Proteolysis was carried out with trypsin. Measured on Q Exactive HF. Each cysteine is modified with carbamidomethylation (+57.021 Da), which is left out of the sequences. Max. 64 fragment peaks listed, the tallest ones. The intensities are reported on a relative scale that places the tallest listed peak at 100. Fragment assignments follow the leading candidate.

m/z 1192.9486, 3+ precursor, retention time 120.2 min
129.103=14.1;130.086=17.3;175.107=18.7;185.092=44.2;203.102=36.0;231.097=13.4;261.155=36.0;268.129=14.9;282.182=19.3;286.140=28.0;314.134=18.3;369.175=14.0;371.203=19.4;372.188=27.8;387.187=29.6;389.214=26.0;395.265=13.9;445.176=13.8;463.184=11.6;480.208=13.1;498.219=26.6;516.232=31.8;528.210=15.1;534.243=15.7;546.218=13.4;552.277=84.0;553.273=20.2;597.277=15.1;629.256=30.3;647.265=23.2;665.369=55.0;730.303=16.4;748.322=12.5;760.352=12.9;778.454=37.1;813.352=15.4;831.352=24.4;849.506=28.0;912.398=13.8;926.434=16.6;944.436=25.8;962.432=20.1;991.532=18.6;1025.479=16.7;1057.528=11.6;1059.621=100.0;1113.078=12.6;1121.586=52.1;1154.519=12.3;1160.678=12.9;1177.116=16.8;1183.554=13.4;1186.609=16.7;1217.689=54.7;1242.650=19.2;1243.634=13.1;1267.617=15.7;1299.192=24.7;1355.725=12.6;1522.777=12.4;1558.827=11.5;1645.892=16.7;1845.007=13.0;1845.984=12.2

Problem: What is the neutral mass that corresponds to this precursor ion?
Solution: Neutral mass = 3 × (m/z − 1.00728) = 3575.824 Da.

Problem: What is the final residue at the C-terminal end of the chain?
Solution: It is lysine (K).

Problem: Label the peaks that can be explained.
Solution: {"261.155": "y2 +NK", "389.214": "y3 +Q", "552.277": "y4 +Y", "665.369": "y5 +L", "778.454": "y6 +L", "1059.621": "y9 +PLA", "1160.678": "y10 +T", "1217.689": "y11 +G", "1645.892": "y16", "1845.007": "y18 +AQ", "991.532": "y19²⁺ +H", "1121.586": "y21²⁺ +PY", "1242.650": "y23²⁺ +LE", "1299.192": "y24²⁺ +L", "1355.725": "y25²⁺ +L", "203.102": "b2 +TT", "534.243": "b5 +TTE", "129.103": "y1-H2O", "130.086": "y1-NH3", "371.203": "y3-H2O", "372.188": "y3-NH3", "268.129": "y4-NH3²⁺", "1113.078": "y21-NH3²⁺", "1177.116": "y22-H2O²⁺", "185.092": "b2-H2O", "286.140": "b3-H2O", "387.187": "b4-H2O", "516.232": "b5-H2O", "647.265": "b6-H2O", "748.322": "b7-H2O", "175.107": "a2", "231.097": "internal TE", "282.182": "internal PLA", "395.265": "internal PLAL", "463.184": "internal TTEM", "597.277": "internal PYHAQ"}

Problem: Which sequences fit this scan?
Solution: TTTTEMTTLLLEPYHAQSGGNIGTPLALLYQNK
Confidence in the match: 0.99
Other contenders: n/a

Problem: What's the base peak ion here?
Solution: Identity of m/z 1059.621: y9 - the last 9 residues (PLALLYQNK), charge 1+.

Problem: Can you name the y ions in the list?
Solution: y2, y3, y4, y5, y6, y9, y10, y11, y16, y18, y19, y21, y23, y24 and y25.

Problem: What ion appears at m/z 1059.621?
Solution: Peak at m/z 1059.621, assigned y9: the last 9 residues (PLALLYQNK), charge 1+.

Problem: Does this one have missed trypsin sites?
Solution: Count: 0.